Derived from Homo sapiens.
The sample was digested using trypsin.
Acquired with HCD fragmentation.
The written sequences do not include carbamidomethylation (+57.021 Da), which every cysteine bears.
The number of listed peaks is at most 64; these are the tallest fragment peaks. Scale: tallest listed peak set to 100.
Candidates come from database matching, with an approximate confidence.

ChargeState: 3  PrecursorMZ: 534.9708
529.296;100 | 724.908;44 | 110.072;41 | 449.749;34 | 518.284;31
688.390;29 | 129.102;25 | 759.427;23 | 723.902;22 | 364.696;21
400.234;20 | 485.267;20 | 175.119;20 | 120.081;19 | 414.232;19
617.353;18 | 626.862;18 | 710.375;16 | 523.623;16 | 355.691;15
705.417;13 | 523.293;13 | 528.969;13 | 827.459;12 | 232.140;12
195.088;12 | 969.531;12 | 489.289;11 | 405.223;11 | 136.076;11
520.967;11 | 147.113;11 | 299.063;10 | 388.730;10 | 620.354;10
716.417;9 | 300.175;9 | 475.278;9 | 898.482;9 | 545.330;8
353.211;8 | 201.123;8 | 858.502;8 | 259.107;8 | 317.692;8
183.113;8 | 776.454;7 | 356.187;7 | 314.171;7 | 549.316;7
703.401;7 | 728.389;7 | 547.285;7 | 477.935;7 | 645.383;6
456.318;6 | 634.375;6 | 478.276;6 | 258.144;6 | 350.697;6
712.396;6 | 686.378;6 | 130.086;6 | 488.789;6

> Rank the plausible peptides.
HGRYLTVAAVFRGR
Assignment confidence: 99%

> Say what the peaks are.
| m/z | ion |
|---|---|
| 110.07 | imm(H) |
| 120.08 | imm(F) |
| 136.08 | imm(Y) |
| 175.12 | y1 |
| 183.11 | TV-H2O internal |
| 195.09 | b2 |
| 201.12 | TV internal |
| 232.14 | y2 |
| 314.17 | b5²⁺ |
| 317.69 | y5²⁺ |
| 353.21 | y6²⁺ |
| 355.69 | b6-H2O²⁺ |
| 356.19 | b6-NH3²⁺ |
| 364.70 | b6²⁺ |
| 388.73 | y7²⁺ |
| 405.22 | b7-H2O²⁺ |
| 414.23 | b7²⁺ |
| 449.75 | b8²⁺ |
| 485.27 | b9²⁺ |
| 488.79 | y9²⁺ |
| 518.28 | y4-NH3 |
| 528.97 | prec-H2O³⁺ |
| 529.30 | prec-NH3³⁺ |
| 545.33 | y10²⁺ |
| 617.35 | y5-NH3 |
| 626.86 | y11²⁺ |
| 634.38 | y5 |
| 688.39 | y6-NH3 |
| 705.42 | y6 |
| 710.38 | b6-H2O |
| 724.91 | y13-NH3²⁺ |
| 728.39 | b6 |
| 759.43 | y7-NH3 |
| 776.45 | y7 |
| 827.46 | b7 |
| 858.50 | y8-NH3 |
| 898.48 | b8 |
| 969.53 | b9 |

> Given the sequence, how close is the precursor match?
The error is +0.2 ppm, given a calculated m/z of 534.9707.